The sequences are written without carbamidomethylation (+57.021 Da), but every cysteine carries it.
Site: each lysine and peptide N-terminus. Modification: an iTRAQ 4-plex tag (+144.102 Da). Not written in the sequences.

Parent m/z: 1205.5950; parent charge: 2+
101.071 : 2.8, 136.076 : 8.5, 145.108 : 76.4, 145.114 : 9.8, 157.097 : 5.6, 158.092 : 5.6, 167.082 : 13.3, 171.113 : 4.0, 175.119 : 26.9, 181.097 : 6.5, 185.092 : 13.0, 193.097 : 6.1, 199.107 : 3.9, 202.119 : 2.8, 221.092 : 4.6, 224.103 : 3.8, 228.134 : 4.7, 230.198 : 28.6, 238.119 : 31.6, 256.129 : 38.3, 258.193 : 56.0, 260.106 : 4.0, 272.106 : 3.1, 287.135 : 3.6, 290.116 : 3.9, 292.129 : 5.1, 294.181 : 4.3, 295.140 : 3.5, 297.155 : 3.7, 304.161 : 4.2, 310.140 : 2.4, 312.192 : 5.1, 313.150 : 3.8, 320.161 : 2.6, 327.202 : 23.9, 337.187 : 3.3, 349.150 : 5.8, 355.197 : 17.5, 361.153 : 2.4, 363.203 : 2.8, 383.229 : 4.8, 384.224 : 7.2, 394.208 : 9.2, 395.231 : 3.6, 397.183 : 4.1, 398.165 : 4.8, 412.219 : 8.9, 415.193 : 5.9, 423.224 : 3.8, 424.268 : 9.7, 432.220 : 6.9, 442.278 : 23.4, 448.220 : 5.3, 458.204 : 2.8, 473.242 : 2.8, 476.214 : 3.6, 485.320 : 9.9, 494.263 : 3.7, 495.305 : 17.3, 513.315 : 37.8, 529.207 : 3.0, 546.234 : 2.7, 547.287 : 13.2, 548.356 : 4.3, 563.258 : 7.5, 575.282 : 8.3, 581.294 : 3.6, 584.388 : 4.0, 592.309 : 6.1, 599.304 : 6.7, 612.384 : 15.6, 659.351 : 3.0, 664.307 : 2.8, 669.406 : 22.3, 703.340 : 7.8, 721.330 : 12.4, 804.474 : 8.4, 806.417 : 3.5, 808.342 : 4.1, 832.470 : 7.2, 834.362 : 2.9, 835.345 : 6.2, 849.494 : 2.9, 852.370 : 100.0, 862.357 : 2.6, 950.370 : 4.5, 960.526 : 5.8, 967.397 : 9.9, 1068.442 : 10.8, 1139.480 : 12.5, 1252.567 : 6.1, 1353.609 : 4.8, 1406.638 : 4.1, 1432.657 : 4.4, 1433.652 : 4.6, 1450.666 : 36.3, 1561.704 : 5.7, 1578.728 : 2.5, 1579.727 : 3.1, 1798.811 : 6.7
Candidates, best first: {"IPSAVGYQPTLATDMGTMQER": "99%"}
Modifications: only the fixed ones
Elemental formula: C100[13C]3H168N27[15N]O34S2
Error: -1.5 ppm
Share of listed intensity explained: 84%
Bonds covered: 19 of 20
Protein's organism: Mus musculus
Peak assignments: 852.370 [y7+] | 145.108 [whole tag] | 258.193 [b1+] | 256.129 [PSA internal] | 513.315 [b4+] | 1450.666 [y13+] | 238.119 [PSA-H2O internal] | 230.198 [a1+] | 175.119 [y1+] | 442.278 [b3+] | 669.406 [b6+] | 355.197 [PSAV internal] | 495.305 [b4-H2O+] | 612.384 [b5+] | 167.082 [PS-H2O internal] | 185.092 [PS internal] | 1139.480 [y10+] | 721.330 [y6+] | 1068.442 [y9+] | 967.397 [y8+] | 485.320 [a4+] | 424.268 [b3-H2O+] | 412.219 [PSAVG internal] | 136.076 [imm. Y] | 804.474 [a7+] | 575.282 [PSAVGY internal] | 563.258 [y4+] | 832.470 [b7+] | 432.220 [y3+] | 1798.811 [y16+] | 599.304 [PTLATD internal] | 181.097 [PT-H2O internal] | 835.345 [y7-NH3+] | 1252.567 [y11+] | 193.097 [GY-CO internal] | 415.193 [y3-NH3+] | 349.150 [GYQ internal] | 960.526 [b8+] | 1561.704 [y14-NH3+] | 158.092 [y1-NH3+] | 157.097 [VG internal] | 448.220 [VGYQ internal] | 292.129 [YQ internal] | 312.192 [PTL internal] | 383.229 [PTLA internal] | 1353.609 [y12+] | 228.134 [AVG internal] | 1433.652 [y13-NH3+] | 221.092 [GY internal] | 950.370 [y8-NH3+] | 1432.657 [y13-H2O+] | 294.181 [PTL-H2O internal] | 304.161 [y2+] | 584.388 [a5+] | 260.106 [MQ internal] | 171.113 [AV internal] | 199.107 [PT internal] | 290.116 [MGT internal] | 287.135 [y2-NH3+] | 272.106 [MGT-H2O internal] | 1579.727 [y14+ 13C] | 834.362 [y7-H2O+] | 101.071 [imm. Q] | 664.307 [y5+] | 546.234 [y4-NH3+] | 320.161 [VGY internal] | 1578.728 [y14+] | 361.153 [TMQ internal]

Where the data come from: Source organism: Mus musculus. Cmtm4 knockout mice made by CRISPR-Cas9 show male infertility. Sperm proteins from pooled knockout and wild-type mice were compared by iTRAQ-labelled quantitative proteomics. Proteolysis was carried out with trypsin. Tandem mass spectra were obtained on Q Exactive.